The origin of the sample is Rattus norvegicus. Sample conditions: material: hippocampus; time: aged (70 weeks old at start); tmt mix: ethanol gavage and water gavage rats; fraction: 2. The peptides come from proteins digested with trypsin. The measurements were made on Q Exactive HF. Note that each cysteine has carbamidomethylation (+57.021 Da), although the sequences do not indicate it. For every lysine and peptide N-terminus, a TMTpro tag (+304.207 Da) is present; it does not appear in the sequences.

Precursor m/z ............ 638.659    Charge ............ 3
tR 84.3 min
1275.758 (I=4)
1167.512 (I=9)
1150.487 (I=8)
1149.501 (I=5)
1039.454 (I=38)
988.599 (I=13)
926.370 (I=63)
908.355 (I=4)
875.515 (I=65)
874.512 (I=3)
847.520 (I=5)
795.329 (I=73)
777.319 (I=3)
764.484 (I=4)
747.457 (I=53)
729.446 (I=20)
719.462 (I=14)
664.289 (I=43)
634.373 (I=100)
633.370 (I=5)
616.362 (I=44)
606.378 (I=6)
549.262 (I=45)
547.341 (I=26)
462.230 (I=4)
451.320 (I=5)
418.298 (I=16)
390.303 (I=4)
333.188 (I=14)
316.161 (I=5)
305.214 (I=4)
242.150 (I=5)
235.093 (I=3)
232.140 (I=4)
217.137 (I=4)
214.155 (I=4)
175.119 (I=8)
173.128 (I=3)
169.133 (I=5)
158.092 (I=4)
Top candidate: IESIQLMMDSETGR (0.99)
Mods: only the fixed ones
Chemical formula: C73[13C]7H137N19[15N]2O28S2
Calculated monoisotopic mass: 1912.9559 Da
Backbone bonds with an ion: 13 of 13
Taxon: Rattus norvegicus
Measured neutral mass: 1912.955 Da
Order not shown by the fragments: none
Ions assigned: b_3 634.373 | y_7 795.329 | b_5 875.515 | y_8 926.370 | b_4 747.457 | y_5 549.262 | b_3-18 616.362 | y_6 664.289 | y_9 1039.454 | b_2 547.341 | b_4-18 729.446 | b_1 418.298 | a_4 719.462 | y_3 333.188 | b_6 988.599 | y_10 1167.512 | y_1 175.119 | y_10-17 1150.487 | a_3 606.378 | y_3-17 316.161 | internal-IQ 242.150 | a_5 847.520 | y_10-18 1149.501 | y_1-17 158.092 | internal-IQ-28 214.155 | y_4 462.230 | a_1 390.303 | intact tag 305.214 | y_8-18 908.355 | y_2 232.140 | y_7-18 777.319